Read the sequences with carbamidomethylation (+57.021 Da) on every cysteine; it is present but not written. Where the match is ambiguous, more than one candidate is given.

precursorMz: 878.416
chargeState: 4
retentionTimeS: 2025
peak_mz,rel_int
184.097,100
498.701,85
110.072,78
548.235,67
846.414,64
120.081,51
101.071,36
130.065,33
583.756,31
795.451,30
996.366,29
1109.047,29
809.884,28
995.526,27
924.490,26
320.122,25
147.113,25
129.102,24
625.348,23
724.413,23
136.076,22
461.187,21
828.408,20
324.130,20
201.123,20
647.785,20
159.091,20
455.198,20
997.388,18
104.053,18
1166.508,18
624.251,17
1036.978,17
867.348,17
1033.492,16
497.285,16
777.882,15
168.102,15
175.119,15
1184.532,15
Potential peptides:
  DAHHYGWEVAQPVQHNWK[+100.0160]TMAEAVQNHVK: 0.99
Chemical formula: C156H224N46O46S
Share of listed intensity explained: 62%
Bonds covered: 16 of 28
Protein: Thioredoxin reductase 2, mitochondrial (Txnrd2, Q9JLT4)
Protein positions: 109-137
Protein's organism: Mus musculus
Neutral mass: 3509.635 Da
Order taken from the database: D1-H3, G6-W7, P12-Q14, H15-M20, N26-V28
Peak annotations:
y1	147.113
y4	497.285
y5	625.348
y6	724.413
y7	795.451
y8	924.490
y9	995.526
y18²⁺	1109.047
b3	324.130
b4	461.187
b5	624.251
b7	867.348
b8²⁺	498.701
b9²⁺	548.235
b10	1166.508
b10²⁺	583.756
b11²⁺	647.785
b14²⁺	809.884
y1-H2O	129.102
b19-NH3²⁺	1184.532
Q immonium	101.071
M immonium	104.053
H immonium	110.072
Y immonium	136.076
W immonium	159.091

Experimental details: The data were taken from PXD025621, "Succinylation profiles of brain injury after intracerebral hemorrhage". The sample comes from Mus musculus. Conditions of this sample: strain: C57BL/6; material: brain tissue; treatment: sham (saline injection); time: 3 days after surgery; extract: succinyllysine-enriched peptides. Proteins were cut into peptides with trypsin. Spectra were acquired by HCD fragmentation; the instrument was Q Exactive HF.